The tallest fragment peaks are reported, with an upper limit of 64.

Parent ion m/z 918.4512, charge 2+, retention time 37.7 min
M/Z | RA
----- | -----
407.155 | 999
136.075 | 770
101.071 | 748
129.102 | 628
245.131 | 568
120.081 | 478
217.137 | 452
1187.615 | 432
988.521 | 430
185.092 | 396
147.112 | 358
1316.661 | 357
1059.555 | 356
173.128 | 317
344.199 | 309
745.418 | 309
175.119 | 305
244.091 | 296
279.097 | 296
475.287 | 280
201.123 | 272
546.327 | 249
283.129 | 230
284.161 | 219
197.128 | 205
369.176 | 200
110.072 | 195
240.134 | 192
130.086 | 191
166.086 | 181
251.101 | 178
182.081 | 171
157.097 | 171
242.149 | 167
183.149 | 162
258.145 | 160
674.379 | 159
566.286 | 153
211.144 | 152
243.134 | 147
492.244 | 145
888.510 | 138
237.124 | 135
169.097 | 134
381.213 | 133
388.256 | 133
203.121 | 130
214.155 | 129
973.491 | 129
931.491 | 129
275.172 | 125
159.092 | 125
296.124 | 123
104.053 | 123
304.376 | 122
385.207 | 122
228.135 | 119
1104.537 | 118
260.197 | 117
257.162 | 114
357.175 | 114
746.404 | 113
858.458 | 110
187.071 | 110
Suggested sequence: YDQIEGAAGWAQASLQK (prob. 99%)
Molecular formula: C81H122N22O27; Calculated mass: 1834.8850 Da; Cleavages seen: 14 of 16; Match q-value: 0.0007; Protein match: Photolyase/cryptochrome alpha/beta domain-containing protein (PCOR1329_LOCUS62781, A0ABN9W024); Stretches of unproven order: Y1-D2, G6-A7
Interpreted peaks:
- Q immonium, 101.07
- y1-H2O, 129.10
- y1-NH3, 130.09
- Y immonium, 136.08
- y1, 147.11
- W immonium, 159.09
- a2, 251.10
- y2-H2O, 257.16
- y2-NH3, 258.15
- y2, 275.17
- b2, 279.10
- int(DQI), 357.18
- y3, 388.26
- b3, 407.16
- y4, 475.29
- y5, 546.33
- y6, 674.38
- y7, 745.42
- y8, 931.49
- y9, 988.52
- y10, 1059.56
- y12, 1187.62
- y13, 1316.66

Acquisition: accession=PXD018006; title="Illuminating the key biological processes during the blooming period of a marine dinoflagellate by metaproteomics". This one is from Prorocentrum donghaiense. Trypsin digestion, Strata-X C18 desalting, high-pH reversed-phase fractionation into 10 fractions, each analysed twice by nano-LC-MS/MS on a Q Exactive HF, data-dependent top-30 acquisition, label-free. Sample conditions: material: cells (field phytoplankton); setting: coastal sea, dinoflagellate bloom area; extract: tryptic peptides, high-pH reversed-phase fraction. Proteins were digested with trypsin. The instrument was Q Exactive HF, and the fragmentation method was HCD.